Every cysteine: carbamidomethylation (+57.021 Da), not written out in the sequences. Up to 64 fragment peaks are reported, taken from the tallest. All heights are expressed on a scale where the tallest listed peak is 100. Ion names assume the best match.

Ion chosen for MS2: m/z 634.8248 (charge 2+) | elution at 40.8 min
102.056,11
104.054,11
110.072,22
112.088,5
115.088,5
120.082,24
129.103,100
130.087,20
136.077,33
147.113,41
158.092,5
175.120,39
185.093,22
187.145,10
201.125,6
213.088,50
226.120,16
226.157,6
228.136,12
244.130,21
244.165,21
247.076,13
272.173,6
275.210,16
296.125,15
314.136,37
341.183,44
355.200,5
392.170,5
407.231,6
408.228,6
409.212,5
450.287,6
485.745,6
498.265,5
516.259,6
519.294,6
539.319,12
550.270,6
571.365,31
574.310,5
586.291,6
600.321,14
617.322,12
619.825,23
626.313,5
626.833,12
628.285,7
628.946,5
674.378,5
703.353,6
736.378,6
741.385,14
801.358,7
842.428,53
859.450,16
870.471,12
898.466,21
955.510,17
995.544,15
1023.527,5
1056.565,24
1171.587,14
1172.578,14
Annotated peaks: 147.113 y1 +K | 275.210 y2 +K | 539.319 y4 +TY | 741.385 y6 +SD | 842.428 y7 +T | 955.510 y8 +L | 1056.565 y9 +T | 1171.587 y10 +D | 586.291 y10++ | 213.088 b2 +PD | 314.136 b3 +T | 129.103 y1-H2O | 130.087 y1-NH3 | 296.125 b3-H2O | 409.212 b4-H2O | 185.093 a2 | 626.313 precursor-NH3++ | 136.077 Imm-Y
Interpretation: PDTLTSDTYKK, probability 0.99
Modified residues: none; Calculated monoisotopic mass: 1267.6296 Da; From protein: Calpain-2 catalytic subunit (CAPN2, P17655)

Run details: In terms of species, the sample is from Homo sapiens. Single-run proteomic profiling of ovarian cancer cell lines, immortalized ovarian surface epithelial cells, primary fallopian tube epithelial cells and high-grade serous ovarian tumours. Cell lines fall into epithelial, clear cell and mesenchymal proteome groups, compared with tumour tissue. Fragmentation type: HCD.